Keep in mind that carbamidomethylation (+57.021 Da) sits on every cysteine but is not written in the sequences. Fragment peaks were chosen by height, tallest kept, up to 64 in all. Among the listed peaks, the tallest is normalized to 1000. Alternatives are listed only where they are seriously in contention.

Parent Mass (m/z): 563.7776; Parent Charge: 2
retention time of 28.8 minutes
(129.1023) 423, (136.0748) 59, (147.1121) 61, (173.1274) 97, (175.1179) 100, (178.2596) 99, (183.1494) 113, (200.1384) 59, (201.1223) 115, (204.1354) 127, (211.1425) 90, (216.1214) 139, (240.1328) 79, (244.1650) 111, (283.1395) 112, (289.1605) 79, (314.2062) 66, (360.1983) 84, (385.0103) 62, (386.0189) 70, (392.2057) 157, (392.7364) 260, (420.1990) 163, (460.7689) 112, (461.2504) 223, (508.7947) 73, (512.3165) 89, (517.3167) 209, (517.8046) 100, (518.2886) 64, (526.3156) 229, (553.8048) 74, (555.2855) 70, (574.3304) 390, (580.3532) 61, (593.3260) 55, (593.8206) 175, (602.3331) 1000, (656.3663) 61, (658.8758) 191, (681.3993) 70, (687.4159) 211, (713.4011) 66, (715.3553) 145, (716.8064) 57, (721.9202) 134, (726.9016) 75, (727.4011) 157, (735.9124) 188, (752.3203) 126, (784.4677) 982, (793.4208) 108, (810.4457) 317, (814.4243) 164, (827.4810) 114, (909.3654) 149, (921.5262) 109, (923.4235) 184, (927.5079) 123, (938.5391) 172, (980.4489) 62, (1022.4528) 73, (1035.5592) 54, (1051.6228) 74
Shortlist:
- FDRFIEDGK | probable
Protein: Cytochrome P450 7B1 (Cyp7b1, Q60991) | Protein positions: 413-421 | Organism: Mus musculus | Residues the ladder does not order: F1-D7
Peak assignments:
ion	m/z
y(1)-H2O	129.10
b(7)	923.42
y(2)	204.14
b(8)	980.45
y(1)	147.11
Likely interfering peptide: QVRPVTEKLPANHPLLTGQR, 4+, precursor 564.32. Ions: y(1) 175.12, y(3) 360.20, y(4) 461.25, y(5) 574.33, b(5) 580.35, b(6) 681.40, y(6) 687.42, y(7) 784.47, b(7) 810.45, y(8) 921.53, b(8) 938.54, b(9) 1051.62

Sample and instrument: Sampled organism(s): Mus musculus. Sample conditions: material: kidney; time: adult; extract: 80S ribosome (monosome) proteins. Digestion enzyme: trypsin. Precursors were fragmented using HCD; instrument: Orbitrap Fusion Lumos.